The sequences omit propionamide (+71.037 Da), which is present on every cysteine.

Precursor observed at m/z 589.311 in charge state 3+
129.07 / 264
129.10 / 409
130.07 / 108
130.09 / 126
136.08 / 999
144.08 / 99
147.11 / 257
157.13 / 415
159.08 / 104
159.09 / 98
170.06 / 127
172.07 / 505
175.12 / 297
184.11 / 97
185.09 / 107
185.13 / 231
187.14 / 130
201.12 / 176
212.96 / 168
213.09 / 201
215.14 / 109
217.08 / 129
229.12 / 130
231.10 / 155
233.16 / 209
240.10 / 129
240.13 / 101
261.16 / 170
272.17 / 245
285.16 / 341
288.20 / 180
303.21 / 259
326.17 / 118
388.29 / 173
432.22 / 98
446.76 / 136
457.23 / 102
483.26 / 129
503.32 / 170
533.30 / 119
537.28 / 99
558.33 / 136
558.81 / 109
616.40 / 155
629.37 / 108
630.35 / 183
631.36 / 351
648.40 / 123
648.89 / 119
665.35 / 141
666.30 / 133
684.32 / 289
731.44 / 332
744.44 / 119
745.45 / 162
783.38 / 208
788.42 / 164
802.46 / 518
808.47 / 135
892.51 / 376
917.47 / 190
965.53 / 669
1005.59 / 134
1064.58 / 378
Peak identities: 129.07 b2, 129.10 y1-H2O, 130.09 y1-NH3, 136.08 imm(Y), 147.11 y1, 388.29 y3, 457.23 int. DIDL, 483.26 y8(2+), 503.32 y4, 616.40 y5, 631.36 y11-NH3(2+), 684.32 b7-H2O, 783.38 b8-H2O, 802.46 y7, 965.53 y8, 1064.58 y9
Candidate: AGTEETIVYADIDLKK
ID confidence: 99%
Chemical formula: C78H128N18O28; Backbone bonds with an ion: 8 of 15; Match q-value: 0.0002; Source protein: Omega-amidase NIT2 (NIT2, Q2T9R6); Residues: 235-250; Taxon: Bos taurus; Neutral mass: 1764.911 Da; Order not shown by the fragments: A1-G2, T3-I7, A10-D11, L14-K15

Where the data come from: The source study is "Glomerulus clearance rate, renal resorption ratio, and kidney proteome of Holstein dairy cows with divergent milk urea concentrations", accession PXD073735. Taxonomy: Bos taurus. Sample details: strain: German Holstein; material: kidney cortex and medulla; medium: total mixed ration, 15% crude protein. Digestion of the proteins employed trypsin. The experiment used Q Exactive HF as its mass spectrometer.